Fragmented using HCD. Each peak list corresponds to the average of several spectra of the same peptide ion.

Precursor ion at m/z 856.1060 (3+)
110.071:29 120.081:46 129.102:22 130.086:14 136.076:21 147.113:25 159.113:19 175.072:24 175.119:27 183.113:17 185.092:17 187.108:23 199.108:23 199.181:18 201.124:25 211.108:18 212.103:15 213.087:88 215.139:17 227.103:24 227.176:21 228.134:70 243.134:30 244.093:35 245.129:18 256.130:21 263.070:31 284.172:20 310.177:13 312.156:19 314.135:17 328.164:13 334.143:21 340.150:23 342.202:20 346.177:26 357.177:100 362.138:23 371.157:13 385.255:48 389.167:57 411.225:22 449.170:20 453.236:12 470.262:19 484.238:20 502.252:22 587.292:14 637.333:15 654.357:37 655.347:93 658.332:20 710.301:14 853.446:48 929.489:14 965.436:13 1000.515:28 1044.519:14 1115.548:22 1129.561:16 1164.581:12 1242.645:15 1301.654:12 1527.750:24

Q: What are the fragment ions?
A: [(147.113, "y1"), (284.172, "y2"), (587.292, "y4"), (658.332, "y5"), (929.489, "y8"), (1044.519, "y9"), (1115.548, "y10"), (1301.654, "y12"), (1527.750, "y14"), (175.072, "b2"), (389.167, "b4"), (502.252, "b5"), (129.102, "y1-H2O"), (130.086, "y1-NH3"), (256.130, "b3-H2O"), (371.157, "b4-H2O"), (484.238, "b5-H2O"), (312.156, "int(VPD)"), (314.135, "int(PES)"), (342.202, "int(DIL)"), (357.177, "int(VADA)"), (110.071, "immonium H")]

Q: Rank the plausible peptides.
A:
1. SSVDILVPDLPESVADATVAT[Oxidation]WHK (almost certain)

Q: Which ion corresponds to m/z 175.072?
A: The signal at m/z 175.072 corresponds to b2, namely the first 2 residues (SS), charge 1+.

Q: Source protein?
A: Dihydrolipoyllysine-residue succinyltransferase component of 2-oxoglutarate dehydrogenase complex (sucB, P0AFG6), residues 2 to 25.

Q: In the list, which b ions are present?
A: b2, b4 and b5.

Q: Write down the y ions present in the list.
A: y1, y2, y4, y5, y8, y9, y10, y12 and y14.